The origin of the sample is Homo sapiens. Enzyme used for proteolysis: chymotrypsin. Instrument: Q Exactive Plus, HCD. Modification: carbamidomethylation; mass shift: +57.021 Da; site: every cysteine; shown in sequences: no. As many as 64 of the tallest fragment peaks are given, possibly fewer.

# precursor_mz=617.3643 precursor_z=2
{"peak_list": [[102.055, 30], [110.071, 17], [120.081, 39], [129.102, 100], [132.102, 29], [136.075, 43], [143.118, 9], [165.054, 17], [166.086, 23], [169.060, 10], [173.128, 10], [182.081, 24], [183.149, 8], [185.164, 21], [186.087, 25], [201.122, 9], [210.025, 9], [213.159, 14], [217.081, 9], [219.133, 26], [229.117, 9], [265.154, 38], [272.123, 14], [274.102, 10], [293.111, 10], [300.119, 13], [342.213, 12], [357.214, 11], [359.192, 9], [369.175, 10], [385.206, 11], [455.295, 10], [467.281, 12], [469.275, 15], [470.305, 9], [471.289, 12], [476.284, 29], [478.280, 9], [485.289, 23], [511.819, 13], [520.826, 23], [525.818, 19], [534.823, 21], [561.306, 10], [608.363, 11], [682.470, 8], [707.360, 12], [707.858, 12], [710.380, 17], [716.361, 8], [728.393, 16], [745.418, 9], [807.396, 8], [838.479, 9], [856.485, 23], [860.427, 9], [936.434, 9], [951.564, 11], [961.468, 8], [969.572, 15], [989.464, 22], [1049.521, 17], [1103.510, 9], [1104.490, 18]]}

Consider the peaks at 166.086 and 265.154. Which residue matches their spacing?
It works out to 99.068, which fits valine (V) (residue mass 99.068).

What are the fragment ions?
- y1, 166.086
- y2, 265.154
- b2, 217.081
- b3, 274.102
- b8, 728.393
- b9, 856.485
- b10, 969.572
- b10^2+, 485.289
- b11^2+, 534.823
- b4-H2O, 369.175
- b8-H2O, 710.380
- b9-H2O, 838.479
- b10-H2O, 951.564
- b10-H2O^2+, 476.284
- b11-H2O^2+, 525.818
- a1, 102.055
- internal-KGGV, 342.213
- imm(F), 120.081

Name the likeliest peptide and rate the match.
ESGLKGGVKIVF [0.99]
Likely co-fragmented peptide: GQIEREFENL [z=2] - y1 132.102, b2 186.087, y6 807.396, b7 860.427, y7 936.434, b8 989.464, y8 1049.521, b9 1103.510